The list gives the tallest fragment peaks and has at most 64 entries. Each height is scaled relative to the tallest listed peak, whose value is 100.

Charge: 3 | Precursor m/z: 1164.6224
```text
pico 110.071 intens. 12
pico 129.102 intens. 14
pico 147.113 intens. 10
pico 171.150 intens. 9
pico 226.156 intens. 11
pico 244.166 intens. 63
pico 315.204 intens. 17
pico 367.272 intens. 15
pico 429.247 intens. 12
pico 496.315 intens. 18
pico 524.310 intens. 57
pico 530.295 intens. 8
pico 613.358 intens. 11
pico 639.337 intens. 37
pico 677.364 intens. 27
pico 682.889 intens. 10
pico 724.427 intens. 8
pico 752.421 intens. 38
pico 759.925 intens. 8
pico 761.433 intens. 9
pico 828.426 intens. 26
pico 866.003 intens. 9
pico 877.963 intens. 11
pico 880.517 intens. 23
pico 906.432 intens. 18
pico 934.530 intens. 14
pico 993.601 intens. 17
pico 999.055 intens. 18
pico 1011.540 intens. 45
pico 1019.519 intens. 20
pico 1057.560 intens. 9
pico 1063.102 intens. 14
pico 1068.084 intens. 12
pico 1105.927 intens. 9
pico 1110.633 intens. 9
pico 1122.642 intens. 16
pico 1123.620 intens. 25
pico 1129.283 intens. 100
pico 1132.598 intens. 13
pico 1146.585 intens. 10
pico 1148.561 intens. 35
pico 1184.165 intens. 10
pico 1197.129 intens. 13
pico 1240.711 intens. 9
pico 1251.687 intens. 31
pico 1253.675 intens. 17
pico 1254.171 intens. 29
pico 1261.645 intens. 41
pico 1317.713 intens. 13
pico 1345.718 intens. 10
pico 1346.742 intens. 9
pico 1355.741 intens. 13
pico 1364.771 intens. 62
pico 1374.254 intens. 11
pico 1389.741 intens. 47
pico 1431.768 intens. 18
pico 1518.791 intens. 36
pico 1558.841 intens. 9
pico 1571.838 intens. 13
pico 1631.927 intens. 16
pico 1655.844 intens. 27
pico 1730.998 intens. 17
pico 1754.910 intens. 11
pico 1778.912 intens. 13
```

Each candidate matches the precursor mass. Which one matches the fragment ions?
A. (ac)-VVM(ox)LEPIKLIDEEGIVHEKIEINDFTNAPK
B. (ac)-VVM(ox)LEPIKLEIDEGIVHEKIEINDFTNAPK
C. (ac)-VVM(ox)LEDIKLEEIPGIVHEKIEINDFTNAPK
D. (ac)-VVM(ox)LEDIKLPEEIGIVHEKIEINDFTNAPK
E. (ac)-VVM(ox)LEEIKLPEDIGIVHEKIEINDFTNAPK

Selected: C, (ac)-VVM(ox)LEDIKLEEIPGIVHEKIEINDFTNAPK. The b and y ions that match come to 18 for A, 18 for B, 24 for C, 22 for D and 18 for E.

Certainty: firm, 99%
Labelled peaks:
mz,ion
147.113,y1+
244.166,y2+
315.204,y3+
429.247,y4+
530.295,y5+
677.364,y6+
906.432,y8+
1019.519,y9+
1148.561,y10+
1261.645,y11+
1389.741,y12+
1518.791,y13+
1655.844,y14+
828.426,y14++
1754.910,y15+
877.963,y15++
1011.540,y18++
1068.084,y19++
1132.598,y20++
1197.129,y21++
1253.675,y22++
1317.713,y23++
1374.254,y24++
1431.768,y25++
129.102,y1-H2O+
226.156,y2-H2O+
110.071,H immonium
1254.171,y22++ isotope